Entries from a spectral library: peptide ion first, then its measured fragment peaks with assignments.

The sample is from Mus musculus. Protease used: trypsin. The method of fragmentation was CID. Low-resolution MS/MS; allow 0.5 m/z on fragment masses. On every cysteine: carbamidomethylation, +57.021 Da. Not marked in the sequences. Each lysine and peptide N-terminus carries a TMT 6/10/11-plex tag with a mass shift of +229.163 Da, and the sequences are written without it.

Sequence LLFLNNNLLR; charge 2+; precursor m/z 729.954
1304.82: 16
1303.63: 14
1302.55: 13
1301.55: 20
1300.47: 10
1284.63: 24 <b9>
1229.44: 14
1171.65: 14 <b8>
1117.50: 10 <y9 isotope>
1116.52: 54 <y9>
1058.41: 14 <b7>
1021.39: 16
1020.50: 8
1003.53: 46 <y8>
856.38: 27 <y7>
830.29: 11 <b5>
802.02: 21
801.26: 29
743.22: 16 <y6>
721.18: 100 <precursor-H2O++>
718.71: 7
717.73: 11
716.30: 19 <b4>
712.77: 10
711.72: 8
709.42: 14
708.37: 9
694.39: 8
668.38: 8
625.21: 7
603.19: 33 <b3>
586.32: 44
563.62: 18
529.76: 9
498.02: 8 <y4-NH3>
456.27: 33 <b2>
400.95: 8 <y3>
343.26: 36 <b1>
315.28: 14 <a1 or y5++>
230.22: 11
Certainty: 0.99